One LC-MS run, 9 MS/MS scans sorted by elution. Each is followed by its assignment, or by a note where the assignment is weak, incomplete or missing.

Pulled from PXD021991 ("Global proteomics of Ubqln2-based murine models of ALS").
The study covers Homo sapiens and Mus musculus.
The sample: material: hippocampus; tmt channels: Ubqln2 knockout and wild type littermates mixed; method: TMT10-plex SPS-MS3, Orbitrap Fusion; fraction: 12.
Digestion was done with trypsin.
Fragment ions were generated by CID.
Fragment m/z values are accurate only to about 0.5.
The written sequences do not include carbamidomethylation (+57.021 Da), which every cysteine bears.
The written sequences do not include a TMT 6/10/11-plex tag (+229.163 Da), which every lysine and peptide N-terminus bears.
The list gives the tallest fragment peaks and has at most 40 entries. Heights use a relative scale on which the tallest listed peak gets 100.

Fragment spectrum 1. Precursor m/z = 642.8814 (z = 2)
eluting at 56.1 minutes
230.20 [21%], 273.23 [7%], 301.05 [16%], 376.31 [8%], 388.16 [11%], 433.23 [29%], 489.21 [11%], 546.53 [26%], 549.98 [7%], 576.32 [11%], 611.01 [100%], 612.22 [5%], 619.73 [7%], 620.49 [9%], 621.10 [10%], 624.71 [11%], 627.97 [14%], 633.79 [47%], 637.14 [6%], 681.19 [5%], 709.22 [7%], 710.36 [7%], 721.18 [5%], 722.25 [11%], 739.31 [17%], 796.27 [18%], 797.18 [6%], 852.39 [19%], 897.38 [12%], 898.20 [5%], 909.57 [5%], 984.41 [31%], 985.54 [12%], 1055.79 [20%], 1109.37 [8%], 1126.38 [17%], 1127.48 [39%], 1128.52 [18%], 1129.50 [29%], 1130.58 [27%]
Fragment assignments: 376.31 [y1] | 433.23 [y2] | 546.53 [y3] | 709.22 [y4] | 796.27 [y5] | 897.38 [y6] | 984.41 [y7] | 301.05 [b1] | 388.16 [b2] | 489.21 [b3] | 576.32 [b4] | 739.31 [b5] | 852.39 [b6] | 909.57 [b7] | 721.18 [b5-H2O] | 273.23 [a1] | 633.79 [parent-H2O++] | 797.18 [y5 iso1] | 898.20 [y6 iso1] | 985.54 [y7 iso1]
Assignment: ASTSYLGK
Reliability: 99%
Runners-up: none close
Precursor error: -0.7 ppm
Bonds covered: 7 of 7
Species: Mus musculus

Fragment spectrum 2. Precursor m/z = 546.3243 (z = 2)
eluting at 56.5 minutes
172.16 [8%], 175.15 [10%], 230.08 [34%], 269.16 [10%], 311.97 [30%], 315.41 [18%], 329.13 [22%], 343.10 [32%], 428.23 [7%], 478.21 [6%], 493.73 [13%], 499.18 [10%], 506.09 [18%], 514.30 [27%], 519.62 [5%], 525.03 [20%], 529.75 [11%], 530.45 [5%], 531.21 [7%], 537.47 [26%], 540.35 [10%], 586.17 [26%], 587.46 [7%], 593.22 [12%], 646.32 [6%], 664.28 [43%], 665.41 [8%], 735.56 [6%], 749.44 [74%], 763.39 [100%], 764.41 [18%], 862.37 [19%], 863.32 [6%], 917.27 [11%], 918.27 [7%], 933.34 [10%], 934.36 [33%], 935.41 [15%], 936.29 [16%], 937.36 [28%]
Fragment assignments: 175.15 [y1] | 329.13 [y3] | 428.23 [y4] | 499.18 [y5] | 586.17 [y6] | 749.44 [y7] | 343.10 [b1] | 506.09 [b2] | 593.22 [b3] | 664.28 [b4] | 763.39 [b5] | 311.97 [y3-NH3] | 646.32 [b4-H2O] | 478.21 [a2] | 537.47 [parent-H2O++] | 665.41 [b4 iso1] | 764.41 [b5 iso1]
Assignment: LYSAVPGR
Reliability: 99%
Runners-up: none close
Precursor error: +0.2 ppm
Bonds covered: 6 of 7

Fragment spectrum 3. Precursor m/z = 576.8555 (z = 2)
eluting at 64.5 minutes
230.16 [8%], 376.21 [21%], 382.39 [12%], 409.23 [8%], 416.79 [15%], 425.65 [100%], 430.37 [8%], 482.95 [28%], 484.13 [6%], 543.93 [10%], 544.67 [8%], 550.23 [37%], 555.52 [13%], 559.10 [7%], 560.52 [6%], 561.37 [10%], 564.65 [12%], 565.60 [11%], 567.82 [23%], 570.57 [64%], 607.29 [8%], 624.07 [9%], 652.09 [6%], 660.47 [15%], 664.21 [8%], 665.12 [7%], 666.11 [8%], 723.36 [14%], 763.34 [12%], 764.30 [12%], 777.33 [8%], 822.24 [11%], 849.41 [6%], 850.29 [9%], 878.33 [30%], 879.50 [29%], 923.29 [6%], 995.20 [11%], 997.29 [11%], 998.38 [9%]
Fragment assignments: 879.50 [b7] | 723.36 [y7 or b5] | 567.82 [parent-H2O++]
Assignment: TVHVGGVVR
Reliability: 90%
Runners-up: none close
Precursor error: -1.2 ppm
Bonds covered: 1 of 8
Species: Mus musculus

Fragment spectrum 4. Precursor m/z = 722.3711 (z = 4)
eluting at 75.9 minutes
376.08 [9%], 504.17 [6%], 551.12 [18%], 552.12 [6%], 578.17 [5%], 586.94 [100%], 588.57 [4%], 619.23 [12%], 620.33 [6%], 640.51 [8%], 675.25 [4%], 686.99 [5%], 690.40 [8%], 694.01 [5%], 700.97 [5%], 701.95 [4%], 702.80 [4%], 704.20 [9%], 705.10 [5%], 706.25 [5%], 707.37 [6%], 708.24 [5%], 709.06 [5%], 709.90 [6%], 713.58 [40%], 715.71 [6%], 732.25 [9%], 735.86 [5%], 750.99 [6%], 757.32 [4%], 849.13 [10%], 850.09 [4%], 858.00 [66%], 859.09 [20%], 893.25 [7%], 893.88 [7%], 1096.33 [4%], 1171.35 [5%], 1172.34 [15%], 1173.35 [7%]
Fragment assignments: 376.08 [y1] | 504.17 [y2] | 619.23 [y3] | 732.25 [y4] | 858.00 [y14++] | 893.25 [y15++] | 551.12 [b10++] | 1172.34 [b11] | 735.86 [b14++] | 586.94 [b5 or b11++] | 849.13 [y14-H2O++ or y14-NH3++] | 620.33 [y3 iso1] | 1173.35 [b11 iso1]
Assignment: AAGSAQGSNQAPNSPSEGNSLLDQK
Reliability: 90%
Runners-up: none close
Precursor error: +1.1 ppm
Bonds covered: 7 of 24
Species: Mus musculus

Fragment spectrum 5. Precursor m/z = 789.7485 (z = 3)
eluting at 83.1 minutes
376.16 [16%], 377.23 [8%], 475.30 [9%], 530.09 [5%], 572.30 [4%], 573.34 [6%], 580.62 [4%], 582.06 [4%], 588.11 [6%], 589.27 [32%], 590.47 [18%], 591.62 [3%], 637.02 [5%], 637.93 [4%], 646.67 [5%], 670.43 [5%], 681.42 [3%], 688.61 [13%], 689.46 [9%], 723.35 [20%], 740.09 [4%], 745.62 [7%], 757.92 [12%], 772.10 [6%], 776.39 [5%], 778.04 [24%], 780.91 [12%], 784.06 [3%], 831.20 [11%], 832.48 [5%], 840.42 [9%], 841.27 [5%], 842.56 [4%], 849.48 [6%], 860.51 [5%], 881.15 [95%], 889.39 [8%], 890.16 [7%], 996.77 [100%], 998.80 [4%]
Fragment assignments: -
Assignment: no confident match

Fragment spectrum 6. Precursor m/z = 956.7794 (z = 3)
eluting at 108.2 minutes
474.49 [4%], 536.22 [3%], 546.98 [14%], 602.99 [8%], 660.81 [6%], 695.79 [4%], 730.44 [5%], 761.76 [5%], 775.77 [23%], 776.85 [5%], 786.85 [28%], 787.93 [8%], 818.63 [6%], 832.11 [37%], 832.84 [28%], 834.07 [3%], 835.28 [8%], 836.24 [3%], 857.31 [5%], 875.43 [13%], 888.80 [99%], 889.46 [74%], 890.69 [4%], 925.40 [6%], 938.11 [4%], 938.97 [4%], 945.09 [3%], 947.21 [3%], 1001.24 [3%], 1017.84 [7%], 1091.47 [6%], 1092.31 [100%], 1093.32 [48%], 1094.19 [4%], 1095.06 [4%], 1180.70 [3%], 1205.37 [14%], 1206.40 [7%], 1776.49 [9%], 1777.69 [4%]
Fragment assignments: 536.22 [y2] | 835.28 [y5] | 1092.31 [y7] | 546.98 [y7++] | 1205.37 [y8] | 474.49 [b6++] | 695.79 [b10++] | 832.11 [b12++] | 1776.49 [b13] | 888.80 [b13++] | 775.77 [b11++ or y11++] | 836.24 [y5 iso1] | 1093.32 [y7 iso1] | 1206.40 [y8 iso1] | 1777.69 [b13 iso1]
Assignment: CNSHGYIEEACIIPCPSDCK
Reliability: 90%
Runners-up: none close
Precursor error: +1.6 ppm
Bonds covered: 6 of 19

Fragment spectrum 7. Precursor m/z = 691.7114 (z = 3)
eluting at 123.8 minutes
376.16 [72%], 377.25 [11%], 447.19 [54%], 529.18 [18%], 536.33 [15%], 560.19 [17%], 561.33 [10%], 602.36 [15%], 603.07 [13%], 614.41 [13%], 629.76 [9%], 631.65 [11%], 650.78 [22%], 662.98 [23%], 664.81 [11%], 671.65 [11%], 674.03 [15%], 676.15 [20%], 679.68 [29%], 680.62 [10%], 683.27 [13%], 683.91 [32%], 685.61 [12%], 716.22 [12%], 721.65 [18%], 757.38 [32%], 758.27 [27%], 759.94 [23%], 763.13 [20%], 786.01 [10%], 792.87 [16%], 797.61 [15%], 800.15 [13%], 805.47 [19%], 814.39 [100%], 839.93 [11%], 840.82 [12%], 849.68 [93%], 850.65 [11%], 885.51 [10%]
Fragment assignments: -
Assignment: unknown

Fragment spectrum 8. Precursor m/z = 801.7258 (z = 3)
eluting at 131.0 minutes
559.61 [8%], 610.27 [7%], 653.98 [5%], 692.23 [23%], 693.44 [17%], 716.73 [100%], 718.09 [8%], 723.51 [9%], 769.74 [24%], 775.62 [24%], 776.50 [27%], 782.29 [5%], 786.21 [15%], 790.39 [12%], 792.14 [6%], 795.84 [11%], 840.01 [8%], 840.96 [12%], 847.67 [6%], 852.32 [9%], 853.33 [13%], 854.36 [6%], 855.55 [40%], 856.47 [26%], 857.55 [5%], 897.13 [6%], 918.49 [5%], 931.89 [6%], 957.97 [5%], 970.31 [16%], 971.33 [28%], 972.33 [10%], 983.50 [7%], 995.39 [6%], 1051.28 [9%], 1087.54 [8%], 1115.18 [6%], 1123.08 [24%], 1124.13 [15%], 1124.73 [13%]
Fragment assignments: -
Assignment: no confident match

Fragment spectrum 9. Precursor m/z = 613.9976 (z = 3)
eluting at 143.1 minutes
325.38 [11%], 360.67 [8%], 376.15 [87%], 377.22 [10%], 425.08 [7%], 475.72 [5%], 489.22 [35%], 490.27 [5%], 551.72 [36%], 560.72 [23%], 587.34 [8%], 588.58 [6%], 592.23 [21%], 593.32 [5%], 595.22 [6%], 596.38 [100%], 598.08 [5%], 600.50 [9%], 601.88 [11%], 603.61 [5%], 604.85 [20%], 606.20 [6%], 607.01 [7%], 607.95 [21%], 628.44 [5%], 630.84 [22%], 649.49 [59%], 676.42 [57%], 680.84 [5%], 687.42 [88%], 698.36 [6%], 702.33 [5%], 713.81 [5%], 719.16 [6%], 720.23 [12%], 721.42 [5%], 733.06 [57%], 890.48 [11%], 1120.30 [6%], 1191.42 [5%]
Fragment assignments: 376.15 [y1] | 489.22 [y2] | 649.49 [y3] | 325.38 [y3++] | 720.23 [y4] | 360.67 [y4++] | 425.08 [y5++] | 475.72 [y6++] | 890.48 [b6] | 1191.42 [b9] | 596.38 [b9++] | 676.42 [b10++] | 733.06 [b11++] | 551.72 [b8-H2O++] | 560.72 [b8++ or y8-H2O++] | 607.95 [parent-H2O+++] | 377.22 [y1 iso1] | 490.27 [y2 iso1] | 721.42 [y4 iso1]
Assignment: LIMDGMTEACIK
Reliability: 99%
Runners-up: none close
Precursor error: -0.0 ppm
Bonds covered: 6 of 11